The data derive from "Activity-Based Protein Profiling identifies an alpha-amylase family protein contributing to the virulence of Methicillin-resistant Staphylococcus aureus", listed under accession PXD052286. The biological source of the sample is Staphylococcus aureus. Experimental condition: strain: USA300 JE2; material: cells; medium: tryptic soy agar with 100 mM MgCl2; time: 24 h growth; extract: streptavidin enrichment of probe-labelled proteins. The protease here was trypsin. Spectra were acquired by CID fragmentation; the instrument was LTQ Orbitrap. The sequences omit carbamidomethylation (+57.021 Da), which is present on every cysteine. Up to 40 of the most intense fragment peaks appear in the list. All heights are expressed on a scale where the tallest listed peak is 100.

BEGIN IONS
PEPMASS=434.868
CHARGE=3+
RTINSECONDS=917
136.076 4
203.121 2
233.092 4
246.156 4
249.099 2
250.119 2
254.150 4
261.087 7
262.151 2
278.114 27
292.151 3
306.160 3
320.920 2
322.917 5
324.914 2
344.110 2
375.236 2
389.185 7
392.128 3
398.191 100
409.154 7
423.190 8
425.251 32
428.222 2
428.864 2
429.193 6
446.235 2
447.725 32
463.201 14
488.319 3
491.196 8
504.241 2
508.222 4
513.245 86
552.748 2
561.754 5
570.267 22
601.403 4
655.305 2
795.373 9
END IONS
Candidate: YNMVPDHAEAR
Probability: 99%
PTMs: none; Monoisotopic mass: 1301.5823 Da; Share of listed intensity explained: 79%; Bond coverage: 7 of 10; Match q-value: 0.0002; Measured neutral mass: 1301.582 Da
Annotated peaks:
  398.191 y7++
  513.245 y9++
  447.725 y8++
  278.114 b2
  570.267 y10++
  795.373 y7
  491.196 b4-NH3
  389.185 y7-H2O++
  409.154 b3
  261.087 b2-NH3
  429.193 p-NH3+++
  561.754 y10-NH3++
  136.076 imm. Y
  508.222 b4
  246.156 y2
  392.128 b3-NH3
  292.151 y5++
  428.864 p-H2O+++
  504.241 y9-H2O++
  250.119 a2
  446.235 y4
  428.222 y4-H2O